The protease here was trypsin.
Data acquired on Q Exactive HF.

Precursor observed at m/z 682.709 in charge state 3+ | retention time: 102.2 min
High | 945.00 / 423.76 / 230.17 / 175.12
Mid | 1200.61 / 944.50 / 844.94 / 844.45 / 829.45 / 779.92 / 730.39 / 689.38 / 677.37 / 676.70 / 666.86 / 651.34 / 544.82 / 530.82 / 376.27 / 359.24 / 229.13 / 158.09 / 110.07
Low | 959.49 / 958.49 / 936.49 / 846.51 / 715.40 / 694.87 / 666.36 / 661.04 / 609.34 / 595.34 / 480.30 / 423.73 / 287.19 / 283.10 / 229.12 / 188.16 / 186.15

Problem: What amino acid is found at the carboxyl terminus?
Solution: R, that is, arginine.

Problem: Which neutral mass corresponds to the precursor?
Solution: The expression (m/z − 1.00728) × 3 evaluates to 2045.105 Da.

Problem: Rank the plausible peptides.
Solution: {"[TMT6plex]-GK[TMT6plex]SDIEENGAVEIAR": 0.99}

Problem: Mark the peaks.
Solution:
175.12: y1
359.24: y3
715.40: y7
829.45: y8
958.49: y9
1200.61: y11
287.19: b1
846.51: b4
423.76: b4++
480.30: b5++
544.82: b6++
609.34: b7++
666.36: b8++
694.87: b9++
730.39: b10++
779.92: b11++
844.45: b12++
158.09: y1-NH3
229.13: y2-NH3
676.70: precursor-H2O+++
229.12: DI internal
230.17: cleaved tag
666.86: b8++ M+1
844.94: b12++ M+1
959.49: y9 M+1

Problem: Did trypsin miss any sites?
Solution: 1 missed: after K2.

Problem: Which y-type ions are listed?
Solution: y1, y3, y7, y8, y9 and y11.

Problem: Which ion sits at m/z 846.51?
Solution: The identity of the m/z 846.51 peak is b4: the first 4 residues (GKSD), charge 1+.

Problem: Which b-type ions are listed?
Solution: b1, b4, b5, b6, b7, b8, b9, b10, b11 and b12.